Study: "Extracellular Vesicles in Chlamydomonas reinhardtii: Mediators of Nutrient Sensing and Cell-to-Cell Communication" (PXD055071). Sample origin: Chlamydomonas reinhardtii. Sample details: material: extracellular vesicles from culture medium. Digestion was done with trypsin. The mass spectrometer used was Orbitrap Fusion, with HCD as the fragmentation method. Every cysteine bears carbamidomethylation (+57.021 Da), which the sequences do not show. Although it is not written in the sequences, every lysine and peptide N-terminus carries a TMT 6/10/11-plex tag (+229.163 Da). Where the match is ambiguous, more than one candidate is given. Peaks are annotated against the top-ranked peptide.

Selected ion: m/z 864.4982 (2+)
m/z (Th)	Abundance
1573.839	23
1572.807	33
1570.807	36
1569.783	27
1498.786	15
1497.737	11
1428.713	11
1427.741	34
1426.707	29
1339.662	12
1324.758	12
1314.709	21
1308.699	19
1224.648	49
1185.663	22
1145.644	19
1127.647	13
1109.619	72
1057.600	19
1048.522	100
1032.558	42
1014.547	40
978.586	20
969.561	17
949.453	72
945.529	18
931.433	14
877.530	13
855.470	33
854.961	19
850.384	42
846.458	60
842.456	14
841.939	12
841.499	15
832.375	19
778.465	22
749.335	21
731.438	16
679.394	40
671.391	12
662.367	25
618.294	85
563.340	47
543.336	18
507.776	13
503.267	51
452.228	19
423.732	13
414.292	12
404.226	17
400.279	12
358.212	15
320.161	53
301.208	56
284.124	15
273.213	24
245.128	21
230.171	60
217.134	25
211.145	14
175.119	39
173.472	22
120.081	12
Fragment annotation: y1 = 175.119; tag ion = 230.171; y2-NH3 = 245.128; a1 = 273.213; b1 = 301.208; y4 = 404.226; b2 = 414.292; b3 = 543.336; b4 = 671.391; b6 = 841.499; b7 = 969.561; y10 = 1057.600; y11 = 1185.663; y12 = 1314.709; b10 = 1324.758
Best match: ALEQGIQLLEAASR [almost certain, 99%]
Molecular formula: C72[13C]4H131N20[15N]O24
Precursor error: +2.2 ppm
Share of listed intensity explained: 20%
Backbone bonds with an ion: 8 of 13
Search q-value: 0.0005
From protein: SAM domain-containing protein (CHLRE_10g419950v5, A0A2K3D937)
Organism: Chlamydomonas reinhardtii
Stretches of unproven order: G5-I6, L8-E10, A11-S13
Further peaks fit a co-eluting peptide: ASDDMTVVPLFFR/2 at m/z 863.96, with b3 = 503.267; b4 = 618.294; y5 = 679.394; b5 = 749.335; y6 = 778.465; b6 = 850.384; y7 = 877.530; b7 = 949.453; b8 = 1048.522; y9 = 1109.619; y10 = 1224.648; y12 = 1426.707